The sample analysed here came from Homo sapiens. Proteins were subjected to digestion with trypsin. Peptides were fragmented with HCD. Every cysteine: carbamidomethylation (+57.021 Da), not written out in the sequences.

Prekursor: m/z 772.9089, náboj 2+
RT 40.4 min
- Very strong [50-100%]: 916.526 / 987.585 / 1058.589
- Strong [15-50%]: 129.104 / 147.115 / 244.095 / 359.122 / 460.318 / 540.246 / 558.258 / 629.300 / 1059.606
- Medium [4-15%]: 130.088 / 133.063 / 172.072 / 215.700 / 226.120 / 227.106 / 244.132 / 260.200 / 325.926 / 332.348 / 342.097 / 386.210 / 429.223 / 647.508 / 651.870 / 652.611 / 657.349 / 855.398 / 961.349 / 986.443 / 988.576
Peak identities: 129.104 (y1-H2O) | 130.088 (y1-NH3) | 147.115 (y1) | 227.106 (int PE) | 244.095 (b2) | 244.132 (int DK) | 260.200 (y2) | 342.097 (b3-NH3) | 359.122 (b3) | 386.210 (int DKAA) | 460.318 (y4) | 540.246 (b5-H2O) | 558.258 (b5) | 629.300 (b6) | 855.398 (b8) | 916.526 (y8) | 986.443 (b9) | 1058.589 (y10)
Plausible peptides:
1) DQDKAAPEMVSLLK (99%)
Molecular formula: C66H113N17O23S
Calculated monoisotopic mass: 1543.7916 Da
Mass error: +7.5 ppm
Share of listed intensity explained: 70%
Species: Homo sapiens